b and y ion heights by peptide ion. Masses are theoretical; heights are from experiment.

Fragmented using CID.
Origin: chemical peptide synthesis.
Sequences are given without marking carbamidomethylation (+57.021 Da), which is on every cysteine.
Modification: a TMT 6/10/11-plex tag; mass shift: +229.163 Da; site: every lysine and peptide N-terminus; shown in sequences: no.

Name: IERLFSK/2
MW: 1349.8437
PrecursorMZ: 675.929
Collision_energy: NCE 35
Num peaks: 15
343.254 16 b1
376.276 33 y1
440.284 100 y5^2
444.779 9 b5^2
463.308 33 y2
472.297 40 b2
504.806 12 y6^2
610.376 35 y3
628.398 42 b3
723.460 40 y4
741.482 14 b4
879.561 37 y5
888.550 14 b5
975.582 23 b6
1008.604 16 y6

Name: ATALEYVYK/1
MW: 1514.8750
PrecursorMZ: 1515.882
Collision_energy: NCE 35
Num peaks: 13
473.292 9 b3
539.339 23 y2
586.376 17 b4
638.407 15 y3
715.419 57 b5
801.471 32 y4
878.482 89 b6
930.513 14 y5
977.551 100 b7
1043.597 10 y6
1114.635 12 y7
1140.614 51 b8
1215.682 22 y8

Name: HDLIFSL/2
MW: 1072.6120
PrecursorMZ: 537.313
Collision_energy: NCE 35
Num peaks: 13
219.134 21 y2
354.716 30 b4^2
366.202 26 y3
367.229 6 b1
428.250 48 b5^2
471.766 51 b6^2
479.286 6 y4
482.256 4 b2
595.340 24 b3
707.397 5 y6
708.424 100 b4
855.493 54 b5
942.525 2 b6

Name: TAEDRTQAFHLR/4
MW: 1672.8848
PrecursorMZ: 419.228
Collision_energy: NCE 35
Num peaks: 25
175.119 5 y1
213.135 10 y3^2
286.669 5 y4^2
288.203 19 y2
322.187 1 y5^2
331.218 2 b1
343.530 16 y8^3
381.872 100 y9^3
401.716 2 b5^2
402.255 6 b2
425.262 24 y3
436.741 2 y7^2
448.565 2 y11^3
452.240 3 b6^2
462.904 6 b10^3
516.270 19 b7^2
531.298 32 b3
551.788 62 b8^2
572.330 15 y4
625.322 22 b9^2
636.826 2 y10^2
643.367 2 y5
646.325 5 b4
672.344 2 y11^2
693.852 2 b10^2

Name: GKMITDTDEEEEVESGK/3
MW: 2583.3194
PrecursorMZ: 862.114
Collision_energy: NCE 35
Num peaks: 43
322.728 1 b2^2
374.724 2 y5^2
376.276 8 y1
388.249 3 b3^2
433.297 16 y2
444.791 4 b4^2
495.315 5 b5^2
503.766 1 y7^2
520.329 37 y3
552.828 79 b6^2
603.352 7 b7^2
632.809 3 y9^2
644.450 2 b2
649.372 53 y4
660.865 47 b8^2
725.387 17 b9^2
748.440 30 y5
775.490 6 b3
789.908 24 b10^2
798.360 5 y12^2
854.429 6 b11^2
877.483 12 y6
888.574 4 b4
905.426 8 y14^2
918.951 100 b12^2
968.485 58 b13^2
970.946 2 y15^2
989.622 3 b5
1006.525 12 y7
1033.006 48 b14^2
1076.522 20 b15^2
1104.649 7 b6
1135.568 7 y8
1149.575 1 y16^2
1205.696 8 b7
1264.611 12 y9
1320.723 3 b8
1379.638 2 y10
1449.766 2 b9
1480.685 9 y11
1578.809 1 b10
1595.712 1 y12
1696.760 1 y13

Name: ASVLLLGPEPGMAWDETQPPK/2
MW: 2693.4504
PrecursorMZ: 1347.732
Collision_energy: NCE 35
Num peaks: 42
376.276 9 y1
388.239 7 b2
473.328 13 y2
487.308 30 b3
570.381 74 y3
600.392 72 b4
698.440 5 y4
713.476 100 b5
716.361 7 y10^2
744.871 3 y11^2
793.398 1 y12^2
799.488 14 y5
826.560 90 b6
857.919 3 y13^2
883.581 51 b7
906.445 2 y14^2
928.530 22 y6
934.956 3 y15^2
980.634 7 b8
991.498 1 y16^2
1043.557 14 y7
1048.040 6 y17^2
1104.582 7 y18^2
1109.677 44 b9
1197.632 7 y20^2
1206.729 6 b10
1229.636 16 y8
1263.751 20 b11
1300.673 46 y9
1394.792 8 b12
1431.714 3 y10
1465.829 5 b13
1488.735 5 y11
1585.788 29 y12
1651.908 3 b14
1714.831 5 y13
1766.935 2 b15
1811.884 16 y14
1868.905 24 y15
1895.977 2 b16
1981.989 9 y16
1997.025 3 b17

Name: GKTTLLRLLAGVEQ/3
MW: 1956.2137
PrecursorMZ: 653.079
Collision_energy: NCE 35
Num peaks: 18
423.776 3 b4^2
480.318 5 b5^2
499.803 3 y9^2
503.246 1 y5
536.860 4 b6^2
606.869 11 y11^2
614.911 7 b7^2
616.330 3 y6
644.450 3 b2
671.453 5 b8^2
727.995 16 b9^2
729.414 3 y7
763.513 20 b10^2
792.024 59 b11^2
841.558 66 b12^2
885.515 3 y8
906.080 100 b13^2
998.599 1 y9